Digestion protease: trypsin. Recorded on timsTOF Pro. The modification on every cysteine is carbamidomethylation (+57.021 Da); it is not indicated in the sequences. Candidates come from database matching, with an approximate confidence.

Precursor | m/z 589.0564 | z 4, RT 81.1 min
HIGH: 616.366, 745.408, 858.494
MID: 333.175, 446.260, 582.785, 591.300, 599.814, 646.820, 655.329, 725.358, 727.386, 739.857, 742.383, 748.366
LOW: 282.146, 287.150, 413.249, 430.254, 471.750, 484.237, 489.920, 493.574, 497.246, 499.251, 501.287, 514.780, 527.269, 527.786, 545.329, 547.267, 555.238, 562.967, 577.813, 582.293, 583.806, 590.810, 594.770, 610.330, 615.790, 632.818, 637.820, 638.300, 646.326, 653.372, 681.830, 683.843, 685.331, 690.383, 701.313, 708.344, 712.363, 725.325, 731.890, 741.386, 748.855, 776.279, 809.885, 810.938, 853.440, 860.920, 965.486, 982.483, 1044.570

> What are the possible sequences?
RNPELDKEAQQWIEAVIGEK
How sure: 99%

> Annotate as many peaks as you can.
- 333.175: y_3
- 446.260: y_4
- 545.329: y_5
- 616.366: y_6
- 745.408: y_7
- 858.494: y_8
- 1044.570: y_9
- 497.246: b_4
- 610.330: b_5
- 725.358: b_6
- 527.269: b_9(2+)
- 591.300: b_10(2+)
- 655.329: b_11(2+)
- 748.366: b_12(2+)
- 499.251: b_12(3+)
- 577.813: y_10-H2O(2+)
- 582.293: b_10-H2O(2+)
- 582.785: b_10-NH3(2+)
- 646.326: b_11-H2O(2+)
- 646.820: b_11-NH3(2+)
- 739.857: b_12-NH3(2+)
- 860.920: b_14-NH3(2+)

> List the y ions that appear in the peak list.
y3, y4, y5, y6, y7, y8 and y9.

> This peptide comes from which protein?
Calponin-homology (CH) domain-containing protein (EDS130_LOCUS12131, A0A814CUG7, Adineta ricciae), residues 344 to 363 (other genes whose proteins hold it: 5).

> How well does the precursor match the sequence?
The calculated value is m/z 589.0591, and the resulting error is -4.6 ppm.